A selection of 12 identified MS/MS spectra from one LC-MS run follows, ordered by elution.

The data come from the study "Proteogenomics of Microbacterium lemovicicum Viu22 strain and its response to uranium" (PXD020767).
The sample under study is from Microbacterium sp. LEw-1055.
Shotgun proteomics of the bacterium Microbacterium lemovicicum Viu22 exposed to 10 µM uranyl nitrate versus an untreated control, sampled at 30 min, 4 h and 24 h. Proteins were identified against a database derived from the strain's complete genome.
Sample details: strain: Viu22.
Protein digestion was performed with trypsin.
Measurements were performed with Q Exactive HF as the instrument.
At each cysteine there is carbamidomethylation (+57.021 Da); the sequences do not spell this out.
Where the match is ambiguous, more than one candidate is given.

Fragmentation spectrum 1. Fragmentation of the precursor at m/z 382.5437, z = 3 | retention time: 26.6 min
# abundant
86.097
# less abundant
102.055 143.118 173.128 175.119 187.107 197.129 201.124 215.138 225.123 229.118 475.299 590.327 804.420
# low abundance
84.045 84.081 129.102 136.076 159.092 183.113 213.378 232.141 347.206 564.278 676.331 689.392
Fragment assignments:
86.097 imm L/I
201.124 a2+
229.118 b2+
590.327 y5+
102.055 imm E
804.420 y7+
475.299 y4+
689.392 y6+
84.045 imm E-H2O
84.081 imm K-NH3
129.102 y1-H2O+
Likeliest peptide: VEIDVDTARK
Certainty: 0.99
Alternatives: none in contention
Elemental formula: C48H84N14O18
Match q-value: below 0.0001
Order not fixed by the main ion series: V1-E2, T7-K10

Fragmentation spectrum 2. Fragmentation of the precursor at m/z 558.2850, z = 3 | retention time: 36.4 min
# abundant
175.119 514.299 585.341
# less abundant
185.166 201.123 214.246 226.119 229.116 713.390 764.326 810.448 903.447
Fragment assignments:
175.119 y1+
514.299 y4+
585.341 y5+
226.119 internal PQ
713.390 y6+
764.326 b7+
810.448 y7+
Likeliest peptide: QSYRDGGVPQAPLER
Certainty: 0.90
Alternatives: none in contention
Elemental formula: C71H113N23O24
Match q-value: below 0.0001
Order not fixed by the main ion series: Q1-G7, P12-E14

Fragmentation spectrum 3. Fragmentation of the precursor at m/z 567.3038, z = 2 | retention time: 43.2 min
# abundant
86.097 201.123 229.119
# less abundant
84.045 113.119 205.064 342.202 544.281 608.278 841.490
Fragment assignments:
86.097 imm L/I
229.119 b2+
201.123 a2+
608.278 y6+
544.281 y6-CH4SO+
841.490 y9-CH4SO+
342.202 b3+
84.045 imm E-H2O
Likeliest peptide: VELAIAM[Oxidation]SGAR
Certainty: 0.90
Alternatives: none in contention
Elemental formula: C47H84N14O16S
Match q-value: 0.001
Order not fixed by the main ion series: V1-E2, A4-I5, A6-R11

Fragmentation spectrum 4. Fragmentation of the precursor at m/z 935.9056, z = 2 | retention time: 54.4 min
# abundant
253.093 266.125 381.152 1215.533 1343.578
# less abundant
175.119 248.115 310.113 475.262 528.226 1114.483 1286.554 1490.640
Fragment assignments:
381.152 b4+
266.125 b3+
1215.533 y11+
253.093 internal HD
1343.578 y13+
175.119 y1+
1286.554 y12+
310.113 internal GHD
475.262 y5+
1114.483 y10+
528.226 b5+
248.115 b3-H2O+
Likeliest peptide: AGHDFGATYSEMESAAAR
Certainty: 0.90
Alternatives: none in contention
Elemental formula: C78H115N23O29S
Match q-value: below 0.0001
Order not fixed by the main ion series: A1-H3, Y9-E13, S14-A17

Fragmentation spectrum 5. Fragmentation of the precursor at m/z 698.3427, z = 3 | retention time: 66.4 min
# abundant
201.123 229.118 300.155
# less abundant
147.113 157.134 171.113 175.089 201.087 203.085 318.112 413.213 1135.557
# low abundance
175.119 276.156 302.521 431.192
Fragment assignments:
229.118 b2+
300.155 b3+
201.123 a2+
201.087 internal AE
171.113 internal VA
318.112 internal DAM
1135.557 y9+
175.089 internal AM-CO
203.085 internal AM
147.113 y1+
413.213 y3+
431.192 b4+
276.156 y2+
Likeliest peptide: LDAMVAEIDPDRPWAHEK
Certainty: 0.90
Alternatives: none in contention
Elemental formula: C92H141N25O29S
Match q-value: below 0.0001
Order not fixed by the main ion series: L1-D2, V5-D9, P10-A15

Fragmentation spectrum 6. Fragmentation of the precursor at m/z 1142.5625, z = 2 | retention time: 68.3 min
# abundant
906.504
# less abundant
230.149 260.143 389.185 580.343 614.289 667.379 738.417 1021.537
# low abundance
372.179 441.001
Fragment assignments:
906.504 y9+
260.143 b2+
580.343 y5+
1021.537 y10+
389.185 b3+
667.379 y6+
614.289 b5-NH3+
230.149 internal TK
738.417 y7+
372.179 internal ELE
Likeliest peptide: MKELEELNFEDPAASGFTKK
Certainty: 0.90
Alternatives: none in contention
Elemental formula: C101H158N24O34S
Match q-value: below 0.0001
Order not fixed by the main ion series: M1-K2, L4-E10, P12-A13, G16-K20

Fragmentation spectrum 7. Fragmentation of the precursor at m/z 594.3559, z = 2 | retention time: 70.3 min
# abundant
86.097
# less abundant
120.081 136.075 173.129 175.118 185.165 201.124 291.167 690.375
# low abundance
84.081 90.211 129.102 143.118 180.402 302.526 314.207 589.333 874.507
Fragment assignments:
86.097 imm L/I
173.129 a2+
201.124 b2+
690.375 y8+
291.167 y3+
874.507 y10+
84.081 imm K-NH3
314.207 b3+
129.102 y1-H2O+
589.333 y7+
Likeliest peptide: SLIALTGGIASGK
Certainty: 0.90
Alternatives: none in contention
Elemental formula: C52H94N14O17
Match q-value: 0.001
Order not fixed by the main ion series: S1-L2, A4-L5, G7-A10, S11-K13

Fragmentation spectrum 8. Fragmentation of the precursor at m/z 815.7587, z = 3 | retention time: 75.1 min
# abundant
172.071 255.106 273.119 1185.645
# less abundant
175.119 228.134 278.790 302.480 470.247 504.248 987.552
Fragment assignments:
273.119 b3+
1185.645 y11+
255.106 b3-H2O+
172.071 b2+
987.552 y9+
228.134 internal IN
470.247 y4+
175.119 y1+
Likeliest peptide: GNTINLEFVSANPTGPLHIGHTR
Certainty: 0.90
Alternatives: none in contention
Elemental formula: C107H169N33O33
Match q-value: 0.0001
Order not fixed by the main ion series: G1-N2, I4-N12, P13-T14, G15-I19, G20-T22

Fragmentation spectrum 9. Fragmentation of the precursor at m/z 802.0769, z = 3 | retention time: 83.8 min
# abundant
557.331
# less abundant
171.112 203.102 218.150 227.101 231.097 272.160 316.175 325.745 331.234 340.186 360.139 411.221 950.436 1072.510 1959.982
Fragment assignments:
557.331 y5+
171.112 b2+
231.097 internal TE
218.150 y2+
227.101 internal PE
360.139 internal TEE
331.234 y3+
272.160 b3+
340.186 internal PEL
411.221 internal PELA
203.102 internal TE-CO
Likeliest peptide: AVTEELGGEKIDIVDYDPELAK
Certainty: 0.90
Alternatives: none in contention
Elemental formula: C106H170N24O39
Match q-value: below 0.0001
Order not fixed by the main ion series: A1-V2, E4-D17, P18-E19, A21-K22

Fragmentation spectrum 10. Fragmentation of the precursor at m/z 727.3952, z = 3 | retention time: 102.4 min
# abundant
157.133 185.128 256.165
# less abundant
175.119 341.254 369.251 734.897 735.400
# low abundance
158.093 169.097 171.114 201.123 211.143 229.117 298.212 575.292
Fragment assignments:
185.128 b2+
157.133 a2+
256.165 b3+
175.119 y1+
735.400 y14++ isotope
734.897 y14++
369.251 b4+
341.254 a4+
298.212 internal LAL
169.097 internal PA
575.292 y6+
201.123 internal LS
229.117 internal LD
158.093 y1-NH3+
Likeliest peptide: ALALLDDPAELDRVLSGNAAR
Certainty: 0.90
Alternatives: none in contention
Elemental formula: C93H158N28O32
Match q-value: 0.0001
Order not fixed by the main ion series: A1-L2, L5-D7, P8-L15, S16-A20

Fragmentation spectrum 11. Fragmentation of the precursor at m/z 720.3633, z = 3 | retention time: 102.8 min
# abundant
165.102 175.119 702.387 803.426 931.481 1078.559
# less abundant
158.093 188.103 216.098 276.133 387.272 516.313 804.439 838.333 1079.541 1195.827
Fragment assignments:
702.387 y6+
803.426 y7+
175.119 y1+
1078.559 y9+
931.481 y8+
188.103 a2+
216.098 b2+
516.313 y4+
838.333 b8-NH3+
276.133 internal FQ
387.272 y3+
158.093 y1-NH3+
Likeliest peptide: NTYGTGNFLIFQTGEEIVR
Certainty: 0.90
Alternatives: none in contention
Elemental formula: C97H147N25O31
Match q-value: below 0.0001
Order not fixed by the main ion series: N1-T2, Y3-I10, G14-E15, I17-V18

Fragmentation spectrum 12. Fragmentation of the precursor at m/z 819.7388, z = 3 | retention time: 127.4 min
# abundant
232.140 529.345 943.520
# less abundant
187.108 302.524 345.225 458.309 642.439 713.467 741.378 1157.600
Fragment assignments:
529.345 y5+
943.520 y9+
232.140 y2+
345.225 y3+
458.309 y4+
713.467 y7+
741.378 b8+
187.108 internal VS
Likeliest peptide: GVAGEDLVSDDELDVDDAIALLGR
Certainty: 0.90
Alternatives: none in contention
Elemental formula: C103H169N27O42
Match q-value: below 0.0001
Order not fixed by the main ion series: G1-V8, S9-V15, A18-I19, G23-R24